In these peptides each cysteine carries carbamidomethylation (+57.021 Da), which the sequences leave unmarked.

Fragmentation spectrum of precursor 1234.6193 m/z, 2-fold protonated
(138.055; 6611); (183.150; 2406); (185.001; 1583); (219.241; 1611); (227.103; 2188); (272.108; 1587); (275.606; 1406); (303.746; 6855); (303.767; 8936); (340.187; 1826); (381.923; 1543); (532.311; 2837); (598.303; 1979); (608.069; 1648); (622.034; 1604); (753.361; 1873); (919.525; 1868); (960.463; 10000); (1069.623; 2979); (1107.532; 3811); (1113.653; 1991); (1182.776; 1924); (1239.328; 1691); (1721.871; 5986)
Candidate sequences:
  GIGMGMTVPISFAVFPSEDGSLQK: 60%
Assigned peaks: {"960.463": "y9", "1721.871": "y16", "1107.532": "y10", "532.311": "y5"}

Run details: Sample origin: Equus caballus. Label-free proteomics of horse cheek tooth dental pulp to characterise protein changes with ageing and dental disease. Teeth came from mature adult, old healthy and diseased (apical infection) horses, with old healthy teeth as age-matched controls for disease. Digestion protease: trypsin. Mass spectrometer: Q Exactive HF.